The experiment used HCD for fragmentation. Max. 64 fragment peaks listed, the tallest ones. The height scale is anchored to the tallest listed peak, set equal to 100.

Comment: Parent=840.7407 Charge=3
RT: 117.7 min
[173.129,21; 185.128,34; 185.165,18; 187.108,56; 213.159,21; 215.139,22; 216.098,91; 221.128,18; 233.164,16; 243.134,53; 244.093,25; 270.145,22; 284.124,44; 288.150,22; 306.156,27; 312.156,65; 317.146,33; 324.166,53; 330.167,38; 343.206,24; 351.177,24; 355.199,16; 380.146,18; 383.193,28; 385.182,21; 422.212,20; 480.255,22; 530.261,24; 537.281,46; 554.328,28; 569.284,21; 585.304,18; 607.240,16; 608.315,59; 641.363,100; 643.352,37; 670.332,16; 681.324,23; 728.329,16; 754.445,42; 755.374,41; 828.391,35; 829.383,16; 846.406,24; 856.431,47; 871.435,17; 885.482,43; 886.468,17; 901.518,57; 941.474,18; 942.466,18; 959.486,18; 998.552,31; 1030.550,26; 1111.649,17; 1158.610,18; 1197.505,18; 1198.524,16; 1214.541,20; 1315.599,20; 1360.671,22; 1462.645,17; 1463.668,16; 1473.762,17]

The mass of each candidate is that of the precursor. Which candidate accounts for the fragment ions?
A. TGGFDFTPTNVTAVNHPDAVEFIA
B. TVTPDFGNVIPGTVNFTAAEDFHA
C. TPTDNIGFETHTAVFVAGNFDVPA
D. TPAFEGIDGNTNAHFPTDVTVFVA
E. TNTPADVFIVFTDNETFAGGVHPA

Chosen: E (TNTPADVFIVFTDNETFAGGVHPA). A count of matched b and y ions gives 1 for A, 0 for B, 2 for C, 2 for D and 14 for E.

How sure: 0.99
What each peak is: b(2) = 216.10; y(7) = 608.32; y(2) = 187.11; y(3) = 324.17; y(9) = 856.43; y(6) = 537.28; int PAD = 284.12; y(8) = 755.37; b(8)-H2O = 828.39; b(3) = 317.15; int PADV = 383.19; y(3)-H2O = 306.16; int PADVF = 530.26; int GGVH = 351.18; b(8) = 846.41; b(7)-H2O = 681.32; y(5) = 480.26; int TPA = 270.15; y(12) = 1214.54; y(13) = 1315.60; b(9)-NH3 = 942.47; b(9) = 959.49; b(9)-H2O = 941.47; y(12)-NH3 = 1197.51; y(14) = 1462.65; b(8)-NH3 = 829.38